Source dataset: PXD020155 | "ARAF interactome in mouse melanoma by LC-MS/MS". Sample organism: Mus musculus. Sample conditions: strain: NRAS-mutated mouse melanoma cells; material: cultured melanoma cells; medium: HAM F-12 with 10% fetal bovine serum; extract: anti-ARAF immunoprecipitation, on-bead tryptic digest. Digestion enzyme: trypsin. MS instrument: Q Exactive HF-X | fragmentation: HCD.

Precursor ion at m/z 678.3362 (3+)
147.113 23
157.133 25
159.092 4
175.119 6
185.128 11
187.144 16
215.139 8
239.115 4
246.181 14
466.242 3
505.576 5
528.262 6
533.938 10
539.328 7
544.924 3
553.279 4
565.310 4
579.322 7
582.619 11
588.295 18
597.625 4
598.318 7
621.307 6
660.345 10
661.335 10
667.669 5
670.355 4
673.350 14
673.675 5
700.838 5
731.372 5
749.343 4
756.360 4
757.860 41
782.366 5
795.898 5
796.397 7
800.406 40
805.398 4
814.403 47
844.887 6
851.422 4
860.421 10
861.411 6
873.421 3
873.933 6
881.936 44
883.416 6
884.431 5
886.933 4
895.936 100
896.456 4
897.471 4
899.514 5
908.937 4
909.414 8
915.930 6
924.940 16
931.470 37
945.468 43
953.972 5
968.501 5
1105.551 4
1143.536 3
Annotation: y1 (147.113); y2 (246.181); y8 (897.471); y9 (968.501); y13++ (731.372); y14++ (795.898); y15++ (860.421); y16++ (924.940); b2 (185.128); y5-NH3 (565.310); y15-H2O++ (851.422); y16-H2O++ (915.930); a2 (157.133); y14++ 13C (796.397)
Best candidate: ALEEEIENHATDVHQAVK, 0.90
Mods: none
Formula: C86H137N25O32
Precursor error: +0.3 ppm
Matched intensity: 18%
Backbone bonds with an ion: 8 of 17
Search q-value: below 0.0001
Precursor neutral mass: 2031.987 Da
Order not shown by the fragments: A1-L2, I6-H9, T11-A16